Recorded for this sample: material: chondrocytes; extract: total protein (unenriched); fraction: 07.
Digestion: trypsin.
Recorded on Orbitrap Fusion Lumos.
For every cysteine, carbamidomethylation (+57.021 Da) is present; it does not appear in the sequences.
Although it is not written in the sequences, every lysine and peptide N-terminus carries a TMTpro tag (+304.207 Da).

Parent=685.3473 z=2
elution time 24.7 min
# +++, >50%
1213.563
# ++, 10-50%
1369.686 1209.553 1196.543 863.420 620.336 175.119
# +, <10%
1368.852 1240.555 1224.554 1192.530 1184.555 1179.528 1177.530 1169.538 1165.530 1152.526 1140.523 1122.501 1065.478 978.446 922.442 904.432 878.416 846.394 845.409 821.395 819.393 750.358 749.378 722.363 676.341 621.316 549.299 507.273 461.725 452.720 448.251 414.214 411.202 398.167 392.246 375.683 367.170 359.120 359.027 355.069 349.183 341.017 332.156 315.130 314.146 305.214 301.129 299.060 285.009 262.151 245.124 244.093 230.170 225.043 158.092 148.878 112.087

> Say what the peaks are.
175.12	y1 +R
262.15	y2 +S
349.18	y3 +S
448.25	y4 +V
549.30	y5 +T
620.34	y6 +A
749.38	y7 +E
863.42	y8 +N
978.45	y9 +D
392.25	b1 +S
507.27	b2 +D
621.32	b3 +N
750.36	b4 +E
821.40	b5 +A
922.44	b6 +T
158.09	y1-NH3
245.12	y2-NH3
332.16	y3-NH3
845.41	y8-H2O
846.39	y8-NH3
904.43	b6-H2O
722.36	a4
676.34	precursor-H2O²⁺
1369.69	precursor
315.13	int NEA
359.12	int DNE
112.09	immonium R-NH3
305.21	cleaved tag

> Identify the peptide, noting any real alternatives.
#1 SDNEATVSSR - 0.99

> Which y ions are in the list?
y1, y2, y3, y4, y5, y6, y7, y8 and y9.